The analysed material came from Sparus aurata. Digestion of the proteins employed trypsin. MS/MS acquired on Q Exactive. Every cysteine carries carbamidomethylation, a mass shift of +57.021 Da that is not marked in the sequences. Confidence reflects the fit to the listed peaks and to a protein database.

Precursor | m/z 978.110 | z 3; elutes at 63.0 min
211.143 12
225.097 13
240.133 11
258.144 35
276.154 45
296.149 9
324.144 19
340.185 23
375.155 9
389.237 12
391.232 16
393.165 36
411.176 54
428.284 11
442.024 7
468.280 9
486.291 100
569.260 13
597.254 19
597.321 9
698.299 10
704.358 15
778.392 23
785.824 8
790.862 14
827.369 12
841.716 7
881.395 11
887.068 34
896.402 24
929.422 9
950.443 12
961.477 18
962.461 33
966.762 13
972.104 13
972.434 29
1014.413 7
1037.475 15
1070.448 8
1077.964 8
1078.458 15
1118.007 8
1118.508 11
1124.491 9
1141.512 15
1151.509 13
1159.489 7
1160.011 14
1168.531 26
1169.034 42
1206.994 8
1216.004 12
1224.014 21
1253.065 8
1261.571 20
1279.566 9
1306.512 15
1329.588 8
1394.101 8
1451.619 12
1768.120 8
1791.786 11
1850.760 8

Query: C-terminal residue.
Lysine [K].

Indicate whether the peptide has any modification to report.
No.

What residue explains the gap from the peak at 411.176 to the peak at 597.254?
That is a gap of 186.078, so it matches tryptophan (W) (residue mass 186.079).

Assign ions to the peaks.
y2 = 276.15 | y3 = 389.24 | y4 = 486.29 | y6 = 778.39 | y8 = 950.44 | y9 = 1037.48 | y10 = 1151.51 | y11 = 1279.57 | y13 = 1451.62 | y16 = 1791.79 | y16^2+ = 896.40 | y20^2+ = 1118.01 | y21^2+ = 1168.53 | y22^2+ = 1261.57 | y23^3+ = 887.07 | b3 = 411.18 | b4 = 597.25 | b5 = 698.30 | b9 = 1141.51 | b14^2+ = 827.37 | b19^2+ = 1077.96 | b20^2+ = 1159.49 | b21^2+ = 1224.01 | y2-H2O = 258.14 | y4-H2O = 468.28 | y5-H2O = 597.32 | y21-NH3^2+ = 1160.01 | y22-NH3^2+ = 1253.07 | b3-H2O = 393.17 | b9-NH3 = 1124.49 | a4 = 569.26 | precursor-H2O^3+ = 972.10 | precursor-NH3^3+ = 972.43 | internal PI = 211.14 | internal SH = 225.10 | internal HW-CO = 296.15 | internal HW = 324.14 | internal EPI = 340.19 | b19^2+ 13C = 1078.46 | y20^2+ 13C = 1118.51 | y21^2+ 13C = 1169.03

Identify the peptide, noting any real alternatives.
WSHWTNSNKPDKGDQNSGDYEPIEK (99%)